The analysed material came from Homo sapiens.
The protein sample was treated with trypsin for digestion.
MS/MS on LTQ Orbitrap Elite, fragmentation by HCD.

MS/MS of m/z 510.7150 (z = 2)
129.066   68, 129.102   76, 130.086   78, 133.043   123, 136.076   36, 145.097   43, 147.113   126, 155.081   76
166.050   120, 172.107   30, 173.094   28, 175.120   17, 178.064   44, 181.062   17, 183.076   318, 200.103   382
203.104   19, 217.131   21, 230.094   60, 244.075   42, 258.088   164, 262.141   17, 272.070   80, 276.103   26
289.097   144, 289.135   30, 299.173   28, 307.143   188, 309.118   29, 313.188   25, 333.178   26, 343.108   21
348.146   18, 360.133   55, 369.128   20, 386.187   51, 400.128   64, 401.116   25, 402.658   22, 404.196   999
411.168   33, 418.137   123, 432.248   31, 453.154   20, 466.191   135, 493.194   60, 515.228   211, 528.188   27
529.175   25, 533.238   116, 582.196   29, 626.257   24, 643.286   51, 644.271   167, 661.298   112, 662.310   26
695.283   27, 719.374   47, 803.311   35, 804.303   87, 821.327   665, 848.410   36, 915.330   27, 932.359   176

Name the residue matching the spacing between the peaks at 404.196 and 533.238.
That is a gap of 129.042, so it matches glutamate (E) (residue mass 129.043).

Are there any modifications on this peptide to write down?
Yes, this peptide has carbamidomethylation on C3 and carbamidomethylation on C7.

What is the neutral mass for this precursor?
That works out to 1019.415 Da: (m/z − 1.00728) × 2.

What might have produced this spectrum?
AQC[Carbamidomethyl]QEPC[Carbamidomethyl]K (prob. 99%)

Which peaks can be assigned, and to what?
129.10 = y1-H2O; 130.09 = y1-NH3; 133.04 = imm. C(cam); 147.11 = y1; 172.11 = a2; 183.08 = b2-NH3; 200.10 = b2; 230.09 = internal PC[Carbamidomethyl]-CO; 258.09 = internal PC[Carbamidomethyl]; 289.10 = internal QC[Carbamidomethyl]; 289.14 = y2-H2O; 307.14 = y2; 343.11 = b3-NH3; 360.13 = b3; 386.19 = y3-H2O; 400.13 = internal C[Carbamidomethyl]QE-H2O; 402.66 = y6-NH3^2; 404.20 = y3; 411.17 = y6^2; 418.14 = internal C[Carbamidomethyl]QE; 466.19 = y7-H2O^2; 515.23 = y4-H2O; 533.24 = y4; 643.29 = y5-H2O; 644.27 = y5-NH3; 661.30 = y5; 803.31 = y6-H2O; 804.30 = y6-NH3; 821.33 = y6; 932.36 = y7-NH3

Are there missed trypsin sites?
Missed cleavages: none.

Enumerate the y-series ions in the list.
y1, y2, y3, y4, y5 and y6.

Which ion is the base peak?
The ion observed at m/z 404.196 is y3. It represents the last 3 residues (PCK), charge 1+.

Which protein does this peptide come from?
Fibrinogen gamma chain (FGG, P02679), residues 159 to 166.